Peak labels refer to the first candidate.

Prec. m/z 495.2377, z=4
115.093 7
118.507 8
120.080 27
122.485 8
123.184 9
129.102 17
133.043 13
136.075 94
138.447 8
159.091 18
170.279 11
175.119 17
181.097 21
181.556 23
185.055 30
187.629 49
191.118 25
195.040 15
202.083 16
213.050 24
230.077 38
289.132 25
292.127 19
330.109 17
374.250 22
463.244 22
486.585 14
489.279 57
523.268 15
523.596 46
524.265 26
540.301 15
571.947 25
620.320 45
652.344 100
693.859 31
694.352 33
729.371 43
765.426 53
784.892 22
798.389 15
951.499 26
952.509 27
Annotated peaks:
  120.08 immonium F
  133.04 immonium C(cam)
  136.08 immonium Y
  159.09 immonium W
  175.12 y1
  187.63 y3^2+
  202.08 a2
  213.05 b2-NH3
  230.08 b2
  289.13 C[Carbamidomethyl]K internal
  292.13 YQ internal
  374.25 y3
  486.59 y11^3+
  489.28 y4
  540.30 y8^2+
  620.32 y9^2+
  652.34 y5
  693.86 y10^2+
  729.37 y11^2+
  765.43 y6
  784.89 y12-NH3^2+
  951.50 y7
  952.51 y7 13C
Peptide: DNYQAFC[Carbamidomethyl]KWLYDAKR (secure, 99%)
Elemental formula: C90H128N24O25S | Error: +0.7 ppm | Cleavages seen: 11 of 14 | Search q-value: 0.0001 | Source protein: Desmoplakin (DSP, P15924) | Organism: Homo sapiens | Order taken from the database: D1-N2, Y3-Q4, A13-K14

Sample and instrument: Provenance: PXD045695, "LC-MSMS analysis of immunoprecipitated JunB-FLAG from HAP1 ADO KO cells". Taxon: Homo sapiens. Recorded for this sample: strain: HAP1; material: cells; genotype: ADO knockout, transfected with JUNB-FLAG plasmid; health: chronic myelogenous leukemia derived cell line; treatment: non-targeting control siRNA; dose: 25 nM siRNA; medium: IMDM; extract: JUNB-FLAG immunoprecipitation (Flag-Trap), Arg-C digest. Mass spectrometer Orbitrap Eclipse, fragmentation HCD.